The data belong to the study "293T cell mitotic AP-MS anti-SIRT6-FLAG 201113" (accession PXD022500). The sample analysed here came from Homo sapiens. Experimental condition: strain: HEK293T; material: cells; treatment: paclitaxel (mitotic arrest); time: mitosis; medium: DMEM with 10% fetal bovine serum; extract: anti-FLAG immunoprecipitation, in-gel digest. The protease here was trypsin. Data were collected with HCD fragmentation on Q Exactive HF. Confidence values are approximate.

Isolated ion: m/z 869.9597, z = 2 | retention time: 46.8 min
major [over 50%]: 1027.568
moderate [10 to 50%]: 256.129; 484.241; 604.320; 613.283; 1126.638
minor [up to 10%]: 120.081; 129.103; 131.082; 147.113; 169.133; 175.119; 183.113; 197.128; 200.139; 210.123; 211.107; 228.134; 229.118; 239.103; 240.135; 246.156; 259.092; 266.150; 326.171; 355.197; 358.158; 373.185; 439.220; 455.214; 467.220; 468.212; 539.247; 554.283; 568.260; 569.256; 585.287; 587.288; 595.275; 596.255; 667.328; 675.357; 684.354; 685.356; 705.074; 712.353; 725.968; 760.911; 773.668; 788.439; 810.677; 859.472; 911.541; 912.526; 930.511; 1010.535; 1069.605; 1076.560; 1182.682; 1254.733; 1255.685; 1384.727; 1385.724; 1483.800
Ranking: {"(cam)-TPVEEVPAAIAPFQGR": "65%"}
Interpreted peaks: 1027.568 y10 | 613.283 b5 | 256.129 b2 | 484.241 b4 | 1126.638 y11 | 604.320 y5 | 455.214 internal PVEE | 675.357 y6 | 712.353 b6 | 1385.724 y13 iso1 | 1384.727 y13 | 1255.685 y12 | 228.134 a2 | 788.439 y7 | 554.283 internal PVEEV | 859.472 y8 | 1483.800 y14 | 326.171 internal PVE | 585.287 a5 | 587.288 y5-NH3 | 197.128 internal PV | 355.197 b3 | 358.158 internal VEE | 595.275 b5-H2O | 169.133 internal PV-CO | 930.511 y9 | 1010.535 y10-NH3 | 175.119 y1 | 120.081 immonium F | 131.082 a1 | 373.185 internal PFQ | 259.092 internal EE | 684.354 y13-NH3 2+ | 211.107 internal VE-H2O | 240.135 internal PAA | 229.118 internal VE